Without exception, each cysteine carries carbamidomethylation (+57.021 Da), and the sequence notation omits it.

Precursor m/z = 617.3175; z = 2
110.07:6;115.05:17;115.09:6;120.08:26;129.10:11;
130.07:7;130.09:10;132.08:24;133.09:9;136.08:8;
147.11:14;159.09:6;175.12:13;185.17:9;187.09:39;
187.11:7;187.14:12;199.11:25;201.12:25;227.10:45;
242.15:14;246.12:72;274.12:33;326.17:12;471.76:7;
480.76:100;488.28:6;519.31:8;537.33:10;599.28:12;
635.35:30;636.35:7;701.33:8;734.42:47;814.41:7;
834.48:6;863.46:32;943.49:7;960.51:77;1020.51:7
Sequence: SWPEVFNNLK
Assignment confidence: 99%
Molecular formula: C58H84N14O16
Precursor mass error: +1.2 ppm
Intensity explained: 71%
Source protein: Alpha-tocopherol transfer protein-like (TTPAL, Q9BTX7)
Protein's organism: Homo sapiens
Peak labels: imm F at 120.08; y1-H2O at 129.10; y1-NH3 at 130.09; y1 at 147.11; imm W at 159.09; int PE-CO at 199.11; int PE at 227.10; a2 at 246.12; b2 at 274.12; int PEV at 326.17; y8-H2O^2 at 471.76; y8^2 at 480.76; y4 at 488.28; b5 at 599.28; y5 at 635.35; int PEVFNN at 701.33; y6 at 734.42; y7 at 863.46; y8-NH3 at 943.49; y8 at 960.51

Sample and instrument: Sample: Homo sapiens. Recorded for this sample: method: Q Exactive, LC-MS/MS. Proteolytic enzyme: trypsin. Fragmentation was carried out by HCD.